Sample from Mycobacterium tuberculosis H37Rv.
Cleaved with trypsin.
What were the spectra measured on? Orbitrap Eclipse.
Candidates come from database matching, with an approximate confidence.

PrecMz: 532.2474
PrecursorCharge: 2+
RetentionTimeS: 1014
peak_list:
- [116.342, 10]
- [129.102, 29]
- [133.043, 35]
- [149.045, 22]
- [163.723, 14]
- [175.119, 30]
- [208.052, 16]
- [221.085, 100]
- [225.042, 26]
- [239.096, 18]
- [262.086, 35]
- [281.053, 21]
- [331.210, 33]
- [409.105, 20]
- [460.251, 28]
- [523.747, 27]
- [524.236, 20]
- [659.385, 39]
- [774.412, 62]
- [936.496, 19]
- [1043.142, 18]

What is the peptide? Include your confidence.
C(+57.02)EDKAEGVR
ID confidence: very strong, 99%
Other candidates: none close

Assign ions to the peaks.
774.412 = y7, 659.385 = y6, 133.043 = a1, 262.086 = a2, 331.210 = y3, 175.119 = y1, 460.251 = y4

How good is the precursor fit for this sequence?
That is an error of +3.6 ppm, since the calculated m/z is 532.2455.

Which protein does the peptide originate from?
Molybdopterin synthase catalytic subunit 1 (moaE1, P9WJR3), residues 76 to 84.

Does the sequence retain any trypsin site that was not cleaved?
1 altogether: after K4.

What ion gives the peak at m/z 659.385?
The peak at m/z 659.385 comes from y6, that is, the last 6 residues (KAEGVR), charge 1+.